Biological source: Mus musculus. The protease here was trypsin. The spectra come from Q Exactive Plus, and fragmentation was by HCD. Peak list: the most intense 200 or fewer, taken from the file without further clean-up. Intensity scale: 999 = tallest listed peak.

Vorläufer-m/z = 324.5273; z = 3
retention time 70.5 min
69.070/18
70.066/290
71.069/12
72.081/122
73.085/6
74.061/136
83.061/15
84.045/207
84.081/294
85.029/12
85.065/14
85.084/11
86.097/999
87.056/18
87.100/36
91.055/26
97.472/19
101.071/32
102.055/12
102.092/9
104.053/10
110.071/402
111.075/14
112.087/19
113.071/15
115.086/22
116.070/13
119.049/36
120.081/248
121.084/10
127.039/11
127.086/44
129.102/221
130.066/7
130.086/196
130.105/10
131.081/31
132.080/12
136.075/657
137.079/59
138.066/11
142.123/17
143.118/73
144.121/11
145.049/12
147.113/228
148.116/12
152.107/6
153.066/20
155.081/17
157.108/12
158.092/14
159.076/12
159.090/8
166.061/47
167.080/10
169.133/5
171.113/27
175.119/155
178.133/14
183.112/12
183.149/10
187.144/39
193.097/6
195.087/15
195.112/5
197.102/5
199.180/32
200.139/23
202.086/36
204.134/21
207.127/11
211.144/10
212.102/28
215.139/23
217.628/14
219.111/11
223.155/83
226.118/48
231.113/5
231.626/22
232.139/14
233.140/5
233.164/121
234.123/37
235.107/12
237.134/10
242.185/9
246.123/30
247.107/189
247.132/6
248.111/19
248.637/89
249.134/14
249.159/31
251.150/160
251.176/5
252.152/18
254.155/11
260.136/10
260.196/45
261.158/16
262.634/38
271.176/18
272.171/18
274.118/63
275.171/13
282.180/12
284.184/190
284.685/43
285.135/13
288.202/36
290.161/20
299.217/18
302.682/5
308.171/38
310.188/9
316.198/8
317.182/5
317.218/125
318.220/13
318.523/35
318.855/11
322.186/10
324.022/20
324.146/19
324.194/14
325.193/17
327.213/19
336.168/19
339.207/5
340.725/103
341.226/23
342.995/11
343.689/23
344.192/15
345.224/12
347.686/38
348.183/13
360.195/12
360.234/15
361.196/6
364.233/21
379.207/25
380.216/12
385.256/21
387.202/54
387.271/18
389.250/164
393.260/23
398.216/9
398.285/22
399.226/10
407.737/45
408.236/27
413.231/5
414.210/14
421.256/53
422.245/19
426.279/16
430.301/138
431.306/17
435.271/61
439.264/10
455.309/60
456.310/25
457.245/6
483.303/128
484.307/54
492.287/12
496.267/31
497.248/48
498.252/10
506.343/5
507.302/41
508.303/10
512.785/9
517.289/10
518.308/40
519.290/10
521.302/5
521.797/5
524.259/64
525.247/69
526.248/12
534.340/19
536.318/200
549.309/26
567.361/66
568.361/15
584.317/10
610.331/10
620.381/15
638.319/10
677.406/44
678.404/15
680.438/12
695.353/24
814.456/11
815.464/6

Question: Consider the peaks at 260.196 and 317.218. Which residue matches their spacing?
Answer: The gap equals 57.022 and corresponds to glycine (G), which has a residue mass of 57.021.

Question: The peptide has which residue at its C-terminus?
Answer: Lysine, K.

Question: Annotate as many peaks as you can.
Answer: 147.113 = y1 | 74.061 = y1^2+ | 260.196 = y2 | 317.218 = y3 | 430.301 = y4 | 567.361 = y5 | 284.184 = y5^2+ | 680.438 = y6 | 340.725 = y6^2+ | 413.231 = b7^2+ | 129.102 = y1-18 | 130.086 = y1-17 | 242.185 = y2-18 | 274.118 = b2-18 | 387.202 = b3-18 | 524.259 = b4-18 | 525.247 = b4-17 | 262.634 = b4-18^2+ | 695.353 = b6-17 | 347.686 = b6-18^2+ | 101.071 = a1 | 318.523 = p-18^3+ | 143.118 = int(IG-28) | 171.113 = int(IG) | 223.155 = int(LH-28) | 251.150 = int(LH) | 308.171 = int(HIG) | 364.233 = int(LHI) | 414.210 = int(YLH) | 421.256 = int(LHIG) | 84.045 = immonium Q-17 | 84.081 = immonium K-17 | 86.097 = immonium L/I | 110.071 = immonium H | 136.075 = immonium Y | 85.084 = immonium K-17 isotope | 87.100 = immonium L/I isotope | 111.075 = immonium H isotope | 130.105 = y1-18 isotope | 137.079 = immonium Y isotope | 144.121 = int(IG-28) isotope | 148.116 = y1 isotope | 252.152 = int(LH) isotope | 284.685 = y5^2+ isotope | 318.220 = y3 isotope | 318.855 = p-18^3+ isotope | 341.226 = y6^2+ isotope | 431.306 = y4 isotope | 526.248 = b4-17 isotope | 568.361 = y5 isotope

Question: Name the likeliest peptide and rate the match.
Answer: QYLHIGLK, 99%

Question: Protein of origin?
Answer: Neuroligin-2 (Nlgn2, Q69ZK9), residues 579 to 586.

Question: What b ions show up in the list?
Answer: b7.

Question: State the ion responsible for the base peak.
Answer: Peak at m/z 86.097, assigned immonium L/I: the immonium ion of leucine or isoleucine.

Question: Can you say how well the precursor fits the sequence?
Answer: Error in ppm: +0.1 (calculated m/z 324.5273).